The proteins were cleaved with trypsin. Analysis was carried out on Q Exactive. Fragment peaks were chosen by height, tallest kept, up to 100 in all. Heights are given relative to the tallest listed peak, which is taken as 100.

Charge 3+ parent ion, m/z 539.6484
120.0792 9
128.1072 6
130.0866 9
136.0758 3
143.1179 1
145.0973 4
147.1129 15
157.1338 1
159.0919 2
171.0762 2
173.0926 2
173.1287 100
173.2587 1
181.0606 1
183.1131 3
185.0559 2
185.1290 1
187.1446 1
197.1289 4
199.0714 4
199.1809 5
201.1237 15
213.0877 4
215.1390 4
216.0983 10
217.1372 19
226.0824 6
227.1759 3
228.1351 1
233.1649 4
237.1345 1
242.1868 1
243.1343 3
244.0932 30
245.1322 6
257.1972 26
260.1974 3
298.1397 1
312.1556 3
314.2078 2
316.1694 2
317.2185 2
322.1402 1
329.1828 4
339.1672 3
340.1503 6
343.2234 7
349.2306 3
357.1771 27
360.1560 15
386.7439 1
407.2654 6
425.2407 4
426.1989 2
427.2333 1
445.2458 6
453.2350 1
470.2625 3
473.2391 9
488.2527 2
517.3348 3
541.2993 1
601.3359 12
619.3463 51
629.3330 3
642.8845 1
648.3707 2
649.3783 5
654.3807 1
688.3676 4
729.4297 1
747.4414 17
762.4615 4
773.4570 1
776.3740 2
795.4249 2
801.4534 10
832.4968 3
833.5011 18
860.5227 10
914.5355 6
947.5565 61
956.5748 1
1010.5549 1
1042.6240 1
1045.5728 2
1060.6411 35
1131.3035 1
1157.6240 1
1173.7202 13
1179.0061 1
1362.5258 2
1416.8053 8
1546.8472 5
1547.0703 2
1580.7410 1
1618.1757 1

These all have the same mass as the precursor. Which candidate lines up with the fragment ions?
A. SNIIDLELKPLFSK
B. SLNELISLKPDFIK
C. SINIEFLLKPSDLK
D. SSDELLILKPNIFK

SLNELISLKPDFIK, listed as B. b and y ions matched: 1 for A, 11 for B, 5 for C and 2 for D.

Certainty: confident, 99%
Peaks accounted for: {"immonium F": 120.0792, "y1-17": 130.0866, "y1": 147.1129, "a2": 173.1287, "b2-18": 183.1131, "internal-LI-28": 199.1809, "b2": 201.1237, "internal-PD": 213.0877, "internal-EL-28": 215.1390, "internal-NE-28": 216.0983, "internal-NE-18": 226.0824, "internal-LI": 227.1759, "internal-LN": 228.1351, "y2-18": 242.1868, "internal-EL": 243.1343, "internal-NE": 244.0932, "y2": 260.1974, "b3-17": 298.1397, "internal-LIS": 314.2078, "internal-LNE-18": 339.1672, "internal-LNE": 357.1771, "internal-PDF": 360.1560, "y3": 407.2654, "b4-18": 426.1989, "internal-LNEL": 470.2625, "internal-PDFI": 473.2391, "internal-KPDF": 488.2527, "y5-18": 601.3359, "y5": 619.3463, "y11-18^2": 642.8845, "y6-18": 729.4297, "y6": 747.4414, "y7": 860.5227, "y8": 947.5565, "y9-18": 1042.6240, "y9": 1060.6411, "y10": 1173.7202, "y12": 1416.8053}
Likely interfering peptide: MIAIMSLGIK/2 at m/z 538.81, with b2 245.1322, b3 316.1694, y3 317.2185, y5 517.3348, y6 648.3707, y8 832.4968